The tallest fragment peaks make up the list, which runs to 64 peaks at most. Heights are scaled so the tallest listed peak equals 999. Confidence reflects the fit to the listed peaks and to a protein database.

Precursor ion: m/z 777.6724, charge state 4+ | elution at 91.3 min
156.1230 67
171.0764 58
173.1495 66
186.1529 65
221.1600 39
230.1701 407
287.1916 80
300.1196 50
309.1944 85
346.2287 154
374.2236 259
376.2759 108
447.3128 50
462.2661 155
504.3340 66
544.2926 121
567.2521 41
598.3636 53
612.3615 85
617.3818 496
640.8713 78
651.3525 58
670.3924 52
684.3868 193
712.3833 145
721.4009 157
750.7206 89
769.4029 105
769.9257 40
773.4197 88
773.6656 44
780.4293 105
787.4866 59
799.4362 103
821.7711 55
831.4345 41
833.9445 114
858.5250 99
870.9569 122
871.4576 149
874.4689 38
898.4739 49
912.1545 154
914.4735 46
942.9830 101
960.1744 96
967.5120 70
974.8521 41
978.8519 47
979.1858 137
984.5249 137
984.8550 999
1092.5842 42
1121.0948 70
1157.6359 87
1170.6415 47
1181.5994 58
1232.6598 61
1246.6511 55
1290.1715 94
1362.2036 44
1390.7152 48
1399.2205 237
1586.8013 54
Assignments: 376.28 is y1 | 447.31 is y2 | 504.33 is y3 | 617.38 is y4 | 309.19 is y4++ | 787.49 is y6 | 858.53 is y7 | 1157.64 is y10 | 721.40 is y13++ | 870.96 is y16++ | 914.47 is y17++ | 942.98 is y18++ | 780.43 is y20+++ | 799.44 is y21+++ | 874.47 is y24+++ | 912.15 is y25+++ | 287.19 is b1 | 374.22 is b2 | 544.29 is b4 | 712.38 is b6 | 769.40 is b7 | 612.36 is b9++ | 640.87 is b10++ | 684.39 is b11++ | 833.94 is b14++ | 750.72 is b20+++ | 967.51 is b17-NH3++ | 346.23 is a2 | 773.42 is p-NH3++++ | 171.08 is int P[Oxidation]G | 300.12 is int P[Oxidation]GE | 230.17 is cleaved tag | 773.67 is p-NH3++++ isotope | 871.46 is y16++ isotope
Rank 1: [TMT6plex]-GSP[Oxidation]GPAGPK[TMT6plex]GSP[Oxidation]GEAGRP[Oxidation]GEAGLP[Oxidation]GAK[TMT6plex]
Reliability: likely

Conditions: The sample comes from Homo sapiens. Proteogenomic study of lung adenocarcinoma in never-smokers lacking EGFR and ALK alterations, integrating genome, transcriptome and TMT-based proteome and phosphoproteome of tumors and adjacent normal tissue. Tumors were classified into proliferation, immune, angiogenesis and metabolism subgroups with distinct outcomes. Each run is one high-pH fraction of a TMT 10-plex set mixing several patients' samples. Sample details: material: lung tissue; clinical group: never-smoker lung adenocarcinoma without EGFR or ALK alteration; extract: tryptic peptides, high-pH reversed-phase fraction, global proteome; fraction: 19. Proteins were digested with trypsin. Fragment spectra were generated by HCD and measured on Q Exactive.